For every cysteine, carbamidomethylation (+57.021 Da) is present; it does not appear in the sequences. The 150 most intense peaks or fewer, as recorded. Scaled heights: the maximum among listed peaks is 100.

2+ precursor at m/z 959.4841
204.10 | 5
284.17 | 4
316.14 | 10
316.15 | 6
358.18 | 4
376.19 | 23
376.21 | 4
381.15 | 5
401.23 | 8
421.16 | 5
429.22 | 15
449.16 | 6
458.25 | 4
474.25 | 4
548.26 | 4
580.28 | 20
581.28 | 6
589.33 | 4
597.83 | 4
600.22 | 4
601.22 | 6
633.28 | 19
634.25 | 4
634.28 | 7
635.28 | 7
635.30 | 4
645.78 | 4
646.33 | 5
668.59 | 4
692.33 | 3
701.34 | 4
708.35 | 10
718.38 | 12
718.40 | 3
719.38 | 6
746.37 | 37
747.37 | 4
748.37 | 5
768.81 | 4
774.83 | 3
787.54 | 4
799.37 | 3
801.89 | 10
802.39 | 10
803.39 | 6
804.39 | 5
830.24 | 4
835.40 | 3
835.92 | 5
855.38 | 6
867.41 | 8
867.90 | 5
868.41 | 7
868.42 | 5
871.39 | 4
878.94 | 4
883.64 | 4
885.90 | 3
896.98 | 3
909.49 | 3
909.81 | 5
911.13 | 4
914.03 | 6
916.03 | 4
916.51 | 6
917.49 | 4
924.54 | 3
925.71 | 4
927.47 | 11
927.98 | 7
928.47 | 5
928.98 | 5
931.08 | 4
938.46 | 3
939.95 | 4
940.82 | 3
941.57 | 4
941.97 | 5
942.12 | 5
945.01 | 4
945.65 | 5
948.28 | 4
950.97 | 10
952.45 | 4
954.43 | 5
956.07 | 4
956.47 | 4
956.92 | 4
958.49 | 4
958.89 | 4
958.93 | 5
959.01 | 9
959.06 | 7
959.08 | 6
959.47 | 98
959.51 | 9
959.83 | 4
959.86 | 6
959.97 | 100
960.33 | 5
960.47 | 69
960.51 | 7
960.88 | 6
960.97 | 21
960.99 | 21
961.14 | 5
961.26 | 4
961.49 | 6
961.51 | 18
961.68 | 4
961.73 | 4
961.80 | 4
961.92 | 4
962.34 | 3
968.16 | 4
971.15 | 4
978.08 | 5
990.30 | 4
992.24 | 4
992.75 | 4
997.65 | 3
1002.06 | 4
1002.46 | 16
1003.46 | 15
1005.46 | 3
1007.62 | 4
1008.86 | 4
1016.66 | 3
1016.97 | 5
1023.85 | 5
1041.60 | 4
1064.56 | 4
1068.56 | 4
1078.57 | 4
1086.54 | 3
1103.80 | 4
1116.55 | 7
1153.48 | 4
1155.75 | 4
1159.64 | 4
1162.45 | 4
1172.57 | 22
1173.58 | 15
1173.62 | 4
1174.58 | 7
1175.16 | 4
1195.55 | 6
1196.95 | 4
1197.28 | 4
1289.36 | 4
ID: LAMLGM[Oxidation]LGLFM[Oxidation]QGFATGK
Confidence: high
Modifications: oxidation on M6 and oxidation on M11
Molecular formula: C86H140N20O23S3
Calculated monoisotopic mass: 1916.9562 Da
Bond coverage: 11 of 17
Source protein: Chloroplast light-harvesting complex II protein Lhcbm3 (A4QPH9)
Residues: 42-59
Measured neutral mass: 1916.954 Da
Fragment ions:
y2: 204.10
b3: 316.14
y4-H2O: 358.18
y4: 376.19
a4: 401.23
b4: 429.22
a5: 458.25
y6: 580.28
y6 isotope: 581.28
b6: 633.28
b6 isotope: 634.25
y7: 708.35
a7: 718.38
b7: 746.37
b7 isotope: 747.37
b8: 803.39
y8: 855.38
b9: 916.51
b9 isotope: 917.49
y9: 1002.46
y11: 1172.57
y11 isotope: 1173.58

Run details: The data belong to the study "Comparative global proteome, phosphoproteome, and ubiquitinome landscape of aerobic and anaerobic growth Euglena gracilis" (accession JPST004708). The sample was sourced from Euglena gracilis. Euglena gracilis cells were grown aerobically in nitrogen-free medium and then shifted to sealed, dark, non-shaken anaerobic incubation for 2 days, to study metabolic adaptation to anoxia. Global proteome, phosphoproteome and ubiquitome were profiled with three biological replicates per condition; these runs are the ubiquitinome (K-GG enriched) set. Sample conditions: strain: NIES-48; material: cells; treatment: anaerobic (sealed, dark, no shaking, 2 days); medium: nitrogen-free modified Cramer-Myers medium pH 3.5; extract: K-epsilon-GG ubiquitin remnant peptide enrichment; method: timsTOF HT, 60 min gradient, DDA. Enzyme: trypsin. Fragment m/z values are accurate only to about 0.5.